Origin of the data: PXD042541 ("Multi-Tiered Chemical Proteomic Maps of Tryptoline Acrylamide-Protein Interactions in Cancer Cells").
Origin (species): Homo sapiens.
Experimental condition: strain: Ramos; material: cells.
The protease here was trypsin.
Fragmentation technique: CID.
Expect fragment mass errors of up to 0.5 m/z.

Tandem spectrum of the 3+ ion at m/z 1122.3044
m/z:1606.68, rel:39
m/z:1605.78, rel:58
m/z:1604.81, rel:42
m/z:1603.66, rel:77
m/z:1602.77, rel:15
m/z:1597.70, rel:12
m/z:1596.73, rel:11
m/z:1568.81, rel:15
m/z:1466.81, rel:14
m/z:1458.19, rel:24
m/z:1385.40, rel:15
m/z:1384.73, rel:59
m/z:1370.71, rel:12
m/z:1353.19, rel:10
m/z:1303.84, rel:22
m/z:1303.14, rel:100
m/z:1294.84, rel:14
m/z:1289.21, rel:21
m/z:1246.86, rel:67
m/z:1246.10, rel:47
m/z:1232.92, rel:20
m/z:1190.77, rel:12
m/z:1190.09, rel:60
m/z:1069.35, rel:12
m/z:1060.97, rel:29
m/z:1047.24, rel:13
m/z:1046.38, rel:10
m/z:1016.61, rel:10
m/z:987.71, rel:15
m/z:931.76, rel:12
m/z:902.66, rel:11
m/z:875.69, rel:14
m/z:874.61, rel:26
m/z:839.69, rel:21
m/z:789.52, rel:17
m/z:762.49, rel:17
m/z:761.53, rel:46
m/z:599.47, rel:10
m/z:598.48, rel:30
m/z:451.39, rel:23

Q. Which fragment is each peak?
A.
| m/z | ion |
|---|---|
| 451.39 | y1 |
| 598.48 | y2 |
| 599.47 | y2 isotope |
| 761.53 | y3 |
| 762.49 | y3 isotope |
| 789.52 | b4 |
| 839.69 | y8++ |
| 874.61 | y4 |
| 875.69 | y4 isotope |
| 902.66 | b5 |
| 931.76 | y10++ |
| 987.71 | y5 |
| 1016.61 | b6 |
| 1060.97 | b13++ |
| 1190.09 | b15++ |
| 1246.10 | b16++ |
| 1289.21 | y16++ |
| 1303.14 | b17++ |
| 1353.19 | y17++ |
| 1384.73 | b18++ |
| 1458.19 | b19++ |
| 1466.81 | y19++ |

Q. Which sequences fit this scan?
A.
1) (tmtpro)-ENLQLNQETEAIK(tmtpro)EELLYFK(tmtpro) - 99%

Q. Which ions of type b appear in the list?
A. b4, b5, b6, b13, b15, b16, b17, b18 and b19.

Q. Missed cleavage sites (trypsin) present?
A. 1; cleavage was missed after K13.

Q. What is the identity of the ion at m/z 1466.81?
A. m/z 1466.81 is y19++: the last 19 residues (NLQLNQETEAIKEELLYFK), charge 2+.